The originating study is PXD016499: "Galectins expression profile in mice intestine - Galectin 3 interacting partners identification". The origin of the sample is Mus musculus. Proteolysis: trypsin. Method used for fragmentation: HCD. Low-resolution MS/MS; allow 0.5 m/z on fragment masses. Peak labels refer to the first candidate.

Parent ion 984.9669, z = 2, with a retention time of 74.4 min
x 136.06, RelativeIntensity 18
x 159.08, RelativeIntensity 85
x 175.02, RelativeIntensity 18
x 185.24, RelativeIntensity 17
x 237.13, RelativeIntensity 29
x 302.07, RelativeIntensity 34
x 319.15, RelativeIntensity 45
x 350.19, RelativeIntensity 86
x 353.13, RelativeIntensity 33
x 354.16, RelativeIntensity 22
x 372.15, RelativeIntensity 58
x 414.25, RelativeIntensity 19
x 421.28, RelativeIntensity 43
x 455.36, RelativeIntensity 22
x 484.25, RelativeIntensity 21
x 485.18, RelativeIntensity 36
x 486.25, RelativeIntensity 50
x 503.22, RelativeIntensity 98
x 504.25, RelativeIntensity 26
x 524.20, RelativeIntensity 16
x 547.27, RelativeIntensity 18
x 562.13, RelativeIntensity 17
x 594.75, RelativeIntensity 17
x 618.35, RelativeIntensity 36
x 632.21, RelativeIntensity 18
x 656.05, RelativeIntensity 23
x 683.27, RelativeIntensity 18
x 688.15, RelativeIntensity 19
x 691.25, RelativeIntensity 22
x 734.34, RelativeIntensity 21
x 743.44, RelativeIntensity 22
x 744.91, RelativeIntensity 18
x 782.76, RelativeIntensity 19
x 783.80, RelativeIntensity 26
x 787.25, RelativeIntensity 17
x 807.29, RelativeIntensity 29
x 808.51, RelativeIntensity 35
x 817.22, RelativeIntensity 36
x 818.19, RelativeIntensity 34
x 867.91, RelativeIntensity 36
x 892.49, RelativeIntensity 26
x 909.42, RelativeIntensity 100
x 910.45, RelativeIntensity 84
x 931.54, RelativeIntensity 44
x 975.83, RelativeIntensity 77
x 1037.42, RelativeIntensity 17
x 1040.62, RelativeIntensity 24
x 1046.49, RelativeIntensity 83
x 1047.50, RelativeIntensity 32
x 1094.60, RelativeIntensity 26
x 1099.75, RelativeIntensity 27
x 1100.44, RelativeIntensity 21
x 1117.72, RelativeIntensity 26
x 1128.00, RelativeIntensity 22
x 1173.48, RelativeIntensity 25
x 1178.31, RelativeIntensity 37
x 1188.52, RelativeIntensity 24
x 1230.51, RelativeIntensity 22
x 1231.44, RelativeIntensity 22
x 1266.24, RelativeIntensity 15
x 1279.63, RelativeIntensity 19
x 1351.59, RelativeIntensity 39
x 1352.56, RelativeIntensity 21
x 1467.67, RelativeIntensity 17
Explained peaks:
y2 +WN	319.15
y4 +PS	503.22
y5 +D	618.35
b2 +VH	237.13
b3 +L	350.19
b4 +A	421.28
b7 +PPQ	743.44
b11	1188.52
b12 +Y	1351.59
y2-NH3	302.07
y4-H2O	485.18
precursor-H2O^2	975.83
imm Y	136.06
imm W	159.08
y4 iso1	504.25
b12 iso1	1352.56
Likeliest peptide: VHLAPPQTWTGYDPSWN
Assignment confidence: 99%
Elemental formula: C92H125N23O26
Theoretical neutral mass: 1967.9166 Da
Mass error: +1.3 ppm
Bond coverage: 8 of 16
Protein: Alpha-1,3-mannosyl-glycoprotein 2-beta-N-acetylglucosaminyltransferase (Mgat1, P27808)
Residues: 431-447
Measured neutral mass: 1967.919 Da